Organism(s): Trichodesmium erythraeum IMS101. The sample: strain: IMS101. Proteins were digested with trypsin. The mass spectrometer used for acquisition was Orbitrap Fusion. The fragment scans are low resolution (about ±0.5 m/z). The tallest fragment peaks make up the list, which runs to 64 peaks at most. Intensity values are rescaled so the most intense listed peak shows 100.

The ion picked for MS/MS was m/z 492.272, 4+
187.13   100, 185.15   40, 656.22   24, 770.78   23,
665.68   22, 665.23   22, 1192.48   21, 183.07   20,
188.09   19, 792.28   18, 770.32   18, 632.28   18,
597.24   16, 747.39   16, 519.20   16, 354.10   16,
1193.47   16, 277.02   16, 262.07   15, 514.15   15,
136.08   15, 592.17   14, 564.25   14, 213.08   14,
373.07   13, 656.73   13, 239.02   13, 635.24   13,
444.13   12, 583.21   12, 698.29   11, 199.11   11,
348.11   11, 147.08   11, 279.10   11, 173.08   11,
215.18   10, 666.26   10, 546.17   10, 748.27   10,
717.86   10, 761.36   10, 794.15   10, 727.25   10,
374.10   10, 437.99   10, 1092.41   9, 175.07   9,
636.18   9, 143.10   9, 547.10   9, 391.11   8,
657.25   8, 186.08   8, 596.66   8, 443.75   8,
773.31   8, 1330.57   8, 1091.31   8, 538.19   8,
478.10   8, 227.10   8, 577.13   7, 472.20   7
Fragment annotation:
ion	m/z
a2	187.13
y13(2+)	770.78
y11(2+)	665.23
y10	1192.48
y6	792.28
y5	632.28
y10(2+)	597.24
y4	519.20
y10 isotope	1193.47
y2	262.07
y13(3+)	514.15
y3-18	373.07
y1	147.08
b2	215.18
y9(2+)	546.17
y13-18(2+)	761.36
y3	391.11
y9	1091.31
y9-17(2+)	538.19
Possible identities:
  TLLVPIHTDALC[+57.0215]LKEDK (near certain, 99%)
PTMs: carbamidomethylation on C12 | Chemical formula: C87H148N22O27S | Monoisotopic mass: 1965.0605 Da | Explained intensity: 39% | Cleavages seen: 11 of 16 | Protein's organism: Trichodesmium erythraeum | Measured neutral mass: 1965.059 Da | Order not shown by the fragments: T1-L2, L3-V4, P5-I6, D9-L11